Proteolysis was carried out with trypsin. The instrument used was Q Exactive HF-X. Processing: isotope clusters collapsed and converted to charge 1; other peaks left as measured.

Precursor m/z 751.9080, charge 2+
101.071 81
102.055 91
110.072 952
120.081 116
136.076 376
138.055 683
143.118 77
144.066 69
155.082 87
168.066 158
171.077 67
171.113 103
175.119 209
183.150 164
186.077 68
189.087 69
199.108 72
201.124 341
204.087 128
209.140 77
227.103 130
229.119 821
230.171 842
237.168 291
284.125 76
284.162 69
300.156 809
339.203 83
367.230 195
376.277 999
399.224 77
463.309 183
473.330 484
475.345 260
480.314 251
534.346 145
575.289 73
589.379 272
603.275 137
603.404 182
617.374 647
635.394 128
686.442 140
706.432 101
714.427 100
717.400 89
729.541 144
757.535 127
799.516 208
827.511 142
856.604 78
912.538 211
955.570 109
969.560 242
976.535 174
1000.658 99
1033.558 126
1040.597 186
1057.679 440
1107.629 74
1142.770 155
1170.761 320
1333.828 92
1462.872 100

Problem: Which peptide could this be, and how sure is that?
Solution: DLAVAGPEM[+15.9949]QVK[+229.1629]
Match probability: 95%
Next best: DLAVAGP[+15.9949]EMQVK[+229.1629], 5%

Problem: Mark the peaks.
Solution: [(376.277, "y1"), (475.345, "y2"), (603.404, "y3"), (976.535, "y6"), (1033.558, "y7"), (229.119, "b2"), (300.156, "b3"), (399.224, "b4"), (686.442, "y4-CH4SO"), (912.538, "y6-CH4SO"), (969.560, "y7-CH4SO"), (1040.597, "y8-CH4SO"), (201.124, "a2"), (284.125, "int(GPE)"), (101.071, "imm(Q)"), (102.055, "imm(E)"), (230.171, "tag ion")]

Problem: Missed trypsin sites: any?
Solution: No, none.

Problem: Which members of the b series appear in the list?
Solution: b2, b3 and b4.

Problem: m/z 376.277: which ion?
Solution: The peak at m/z 376.277 is the ion y1, which here means the last residue (K), charge 1+.

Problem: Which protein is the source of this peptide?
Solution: Major vault protein (MVP, Q14764), residues 809 to 820.